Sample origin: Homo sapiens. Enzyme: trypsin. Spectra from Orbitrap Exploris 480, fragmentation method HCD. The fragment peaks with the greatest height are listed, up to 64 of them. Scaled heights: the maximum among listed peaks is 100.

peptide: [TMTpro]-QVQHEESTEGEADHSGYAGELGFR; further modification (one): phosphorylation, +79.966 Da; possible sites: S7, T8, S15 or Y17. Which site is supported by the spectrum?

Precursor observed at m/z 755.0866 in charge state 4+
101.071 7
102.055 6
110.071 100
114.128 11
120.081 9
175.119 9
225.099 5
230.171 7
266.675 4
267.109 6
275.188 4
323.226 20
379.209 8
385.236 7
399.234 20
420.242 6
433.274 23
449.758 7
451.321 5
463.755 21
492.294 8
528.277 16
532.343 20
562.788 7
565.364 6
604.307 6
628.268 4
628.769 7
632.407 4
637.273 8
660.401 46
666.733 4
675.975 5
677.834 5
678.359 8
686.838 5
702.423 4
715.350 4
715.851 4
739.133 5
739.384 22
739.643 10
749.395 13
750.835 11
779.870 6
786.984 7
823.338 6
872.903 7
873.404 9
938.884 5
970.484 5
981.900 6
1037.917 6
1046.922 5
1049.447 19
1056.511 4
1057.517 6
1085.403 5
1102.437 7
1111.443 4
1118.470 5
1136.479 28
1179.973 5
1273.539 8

[TMTpro]-QVQHEESTEGEADHSGY[Phospho]AGELGFR, with Y17 as the site. b16+++ at 675.975 and y9+ at 1049.447: consistent with Y17, not with S15. Judged by y11++ at 637.273, y9+ at 1049.447 and y10+ at 1136.479, the fit is to Y17 and not to T8. Ion evidence (y11++ at 637.273, y9+ at 1049.447 and y10+ at 1136.479) fits Y17, not S7.

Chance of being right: 99%
Peak identities: {"y1+": 175.119, "y3+": 379.209, "y4+": 492.294, "y6+": 678.359, "y7+": 749.395, "y9+": 1049.447, "y10+": 1136.479, "y11+": 1273.539, "y11++": 637.273, "y15++": 823.338, "y18++": 981.900, "b1+": 433.274, "b2+": 532.343, "b3+": 660.401, "b4++": 399.234, "b5++": 463.755, "b6++": 528.277, "b9++": 686.838, "b10++": 715.350, "b11++": 779.870, "b13++": 872.903, "b16+++": 675.975, "y5-NH3+": 604.307, "y10-H2O+": 1118.470, "y11-H2O++": 628.268, "y19-NH3++": 1037.917, "y20-NH3++": 1102.437, "b7-H2O++": 562.788, "b9-H2O++": 677.834, "a3+": 632.407, "precursor-NH3++++": 750.835, "int HS": 225.099, "int HE": 267.109, "imm Q": 101.071, "imm E": 102.055, "imm H": 110.071, "imm F": 120.081, "b10++ isotope": 715.851, "b13++ isotope": 873.404}